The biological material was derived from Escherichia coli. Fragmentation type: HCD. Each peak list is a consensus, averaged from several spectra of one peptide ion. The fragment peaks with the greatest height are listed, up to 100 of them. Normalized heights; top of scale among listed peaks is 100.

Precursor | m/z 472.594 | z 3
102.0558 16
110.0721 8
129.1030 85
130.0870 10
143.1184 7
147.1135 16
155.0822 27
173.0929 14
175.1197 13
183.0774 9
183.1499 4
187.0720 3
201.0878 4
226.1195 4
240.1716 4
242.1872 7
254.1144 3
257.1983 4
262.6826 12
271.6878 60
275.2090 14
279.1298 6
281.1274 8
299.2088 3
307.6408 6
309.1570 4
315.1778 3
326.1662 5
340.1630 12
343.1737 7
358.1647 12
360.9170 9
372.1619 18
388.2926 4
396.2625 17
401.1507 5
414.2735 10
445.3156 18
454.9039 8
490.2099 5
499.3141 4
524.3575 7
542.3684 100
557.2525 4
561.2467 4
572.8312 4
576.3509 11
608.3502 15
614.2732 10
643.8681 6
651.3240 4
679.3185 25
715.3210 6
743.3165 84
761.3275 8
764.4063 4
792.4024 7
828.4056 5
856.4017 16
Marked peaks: 147.1135 = y1 +K | 275.2090 = y2 +K | 388.2926 = y3 +L | 445.3156 = y4 +G | 542.3684 = y5 +P | 271.6878 = y5^2 | 499.3141 = y9^2 | 572.8312 = y10^2 +M(+15.99) | 608.3502 = y11^2 +A | 643.8681 = y12^2 +A | 201.0878 = b2 +EA | 761.3275 = b7 | 129.1030 = y1-H2O | 130.0870 = y1-NH3 | 257.1983 = y2-H2O | 576.3509 = y11-CH4SO^2 | 183.0774 = b2-H2O | 254.1144 = b3-H2O | 401.1507 = b4-H2O | 557.2525 = b5-H2O | 279.1298 = b5-H2O^2 | 614.2732 = b6-H2O | 307.6408 = b6-H2O^2 | 743.3165 = b7-H2O | 372.1619 = b7-H2O^2 | 856.4017 = b8-H2O | 102.0558 = a1 | 173.0929 = a2 | 155.0822 = int. PG | 187.0720 = int. GE | 242.1872 = int. LK | 299.2088 = int. GLK | 343.1737 = int. RGE | 396.2625 = int. PGLK | 490.2099 = int. M(+15.99)RGE
Candidate sequences:
- EAAM(+15.99)RGEIPGLKK - confident, 99%
Mods: oxidation on M4 | Calculated monoisotopic mass: 1414.7602 Da | Share of listed intensity explained: 77% | Backbone bonds with an ion: 10 of 12 | Organism: Escherichia coli | Order taken from the database: R5-E7